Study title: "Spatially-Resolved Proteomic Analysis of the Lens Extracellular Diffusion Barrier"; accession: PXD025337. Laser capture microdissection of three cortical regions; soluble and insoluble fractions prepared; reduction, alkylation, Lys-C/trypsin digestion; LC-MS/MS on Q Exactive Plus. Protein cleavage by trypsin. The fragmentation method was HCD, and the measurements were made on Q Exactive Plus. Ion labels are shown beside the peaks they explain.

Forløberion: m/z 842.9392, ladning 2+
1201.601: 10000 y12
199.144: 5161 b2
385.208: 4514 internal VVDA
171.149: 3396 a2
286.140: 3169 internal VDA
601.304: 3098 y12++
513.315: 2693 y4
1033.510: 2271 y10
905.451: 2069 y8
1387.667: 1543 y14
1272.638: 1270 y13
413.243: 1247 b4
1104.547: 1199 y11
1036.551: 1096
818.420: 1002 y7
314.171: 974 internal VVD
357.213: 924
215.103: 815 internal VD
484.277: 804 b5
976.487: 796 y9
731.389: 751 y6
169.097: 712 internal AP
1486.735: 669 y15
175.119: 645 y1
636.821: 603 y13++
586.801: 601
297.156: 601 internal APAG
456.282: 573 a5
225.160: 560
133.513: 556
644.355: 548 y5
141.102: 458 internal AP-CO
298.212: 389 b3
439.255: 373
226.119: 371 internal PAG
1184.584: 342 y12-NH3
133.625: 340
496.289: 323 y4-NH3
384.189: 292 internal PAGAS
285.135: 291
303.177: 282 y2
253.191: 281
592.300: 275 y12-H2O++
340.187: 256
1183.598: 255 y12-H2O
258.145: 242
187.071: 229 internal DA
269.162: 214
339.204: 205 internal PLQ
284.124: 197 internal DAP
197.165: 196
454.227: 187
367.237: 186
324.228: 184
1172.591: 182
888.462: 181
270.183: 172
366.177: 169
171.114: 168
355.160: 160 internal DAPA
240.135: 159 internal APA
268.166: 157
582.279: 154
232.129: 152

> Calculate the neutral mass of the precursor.
1683.864 Da, where the mass equals 2 times (m/z − 1.00728).

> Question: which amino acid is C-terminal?
R, that is, arginine.

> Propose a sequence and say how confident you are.
VVVDAPAGASSSMPLQR
P(correct): 0.99
Next best: none

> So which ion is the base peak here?
The peak at m/z 1201.601 comes from y12, that is, the last 12 residues (PAGASSSMPLQR), charge 1+.